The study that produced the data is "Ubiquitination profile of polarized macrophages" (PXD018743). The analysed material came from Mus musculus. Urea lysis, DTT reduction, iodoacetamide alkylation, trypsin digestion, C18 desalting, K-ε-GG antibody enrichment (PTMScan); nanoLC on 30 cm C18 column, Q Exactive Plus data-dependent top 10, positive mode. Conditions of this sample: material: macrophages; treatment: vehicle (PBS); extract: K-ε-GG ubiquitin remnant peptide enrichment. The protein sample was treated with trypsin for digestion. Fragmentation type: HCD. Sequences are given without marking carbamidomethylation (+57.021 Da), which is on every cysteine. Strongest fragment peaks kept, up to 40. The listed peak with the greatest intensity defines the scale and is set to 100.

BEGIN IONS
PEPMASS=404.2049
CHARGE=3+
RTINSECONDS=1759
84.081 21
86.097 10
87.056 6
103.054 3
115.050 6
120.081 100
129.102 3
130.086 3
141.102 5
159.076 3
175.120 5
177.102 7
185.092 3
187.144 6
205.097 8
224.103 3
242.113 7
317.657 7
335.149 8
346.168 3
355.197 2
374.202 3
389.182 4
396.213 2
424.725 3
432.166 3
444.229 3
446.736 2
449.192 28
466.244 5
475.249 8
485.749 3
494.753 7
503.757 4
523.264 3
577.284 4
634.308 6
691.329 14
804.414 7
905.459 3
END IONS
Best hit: FGTTLK(gg)NCR (confidence 0.99)
Source protein: Antizyme inhibitor 1 (Azin1, O35484); Protein positions: 170-178; Organism: Mus musculus; Measured neutral mass: 1209.593 Da; Residues the ladder does not order: F1-G2
Peak assignments: 86.10 imm(L/I), 87.06 imm(N), 120.08 imm(F), 159.08 internal GT, 175.12 y1+, 177.10 a2+, 205.10 b2+, 335.15 y2+, 346.17 y4++, 389.18 b4-H2O+, 432.17 y3-NH3+, 444.23 y6-H2O++, 449.19 y3+, 494.75 y7-H2O++, 503.76 y7++, 523.26 y8-H2O++, 691.33 y4+, 804.41 y5+, 905.46 y6+